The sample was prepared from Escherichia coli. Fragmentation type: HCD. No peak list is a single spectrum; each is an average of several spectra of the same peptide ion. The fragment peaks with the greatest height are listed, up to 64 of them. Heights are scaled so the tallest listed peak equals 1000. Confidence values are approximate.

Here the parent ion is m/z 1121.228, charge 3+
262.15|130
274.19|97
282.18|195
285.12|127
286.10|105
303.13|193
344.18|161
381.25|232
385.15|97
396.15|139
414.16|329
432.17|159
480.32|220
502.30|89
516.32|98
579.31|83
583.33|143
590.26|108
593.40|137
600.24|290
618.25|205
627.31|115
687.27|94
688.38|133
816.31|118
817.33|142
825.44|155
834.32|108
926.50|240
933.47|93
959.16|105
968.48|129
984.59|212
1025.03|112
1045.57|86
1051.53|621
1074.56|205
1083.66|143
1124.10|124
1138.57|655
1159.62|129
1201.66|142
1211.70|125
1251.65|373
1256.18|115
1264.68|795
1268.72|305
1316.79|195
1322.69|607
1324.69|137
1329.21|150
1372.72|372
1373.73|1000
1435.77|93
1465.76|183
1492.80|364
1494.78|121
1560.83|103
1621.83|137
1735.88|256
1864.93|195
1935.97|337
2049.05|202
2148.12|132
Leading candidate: ESSQWSEPLAVVIAENEGIALSPEHWEVVR [near certain]
Residues whose order the peaks leave open: E1-Q4, P8-L9, P23-E24, E27-V28, V29-R30
Fragment annotation:
mz,ion
274.19,y2
502.30,y4
688.38,y5
825.44,y6
1051.53,y8
1138.57,y9
1251.65,y10
1322.69,y11
1435.77,y12
1492.80,y13
1621.83,y14
1735.88,y15
1864.93,y16
1935.97,y17
968.48,y17++
2049.05,y18
1025.03,y18++
2148.12,y19
1074.56,y19++
1124.10,y20++
1159.62,y21++
1264.68,y23++
1329.21,y24++
1372.72,y25++
1465.76,y26++
432.17,b4
618.25,b5
834.32,b7
1256.18,y23-NH3++
286.10,b3-H2O
414.16,b4-H2O
600.24,b5-H2O
687.27,b6-H2O
816.31,b7-H2O
590.26,a5
282.18,int PLA
285.12,int SSQ-H2O
303.13,int SSQ
381.25,int PLAV
480.32,int PLAVV
593.40,int PLAVVI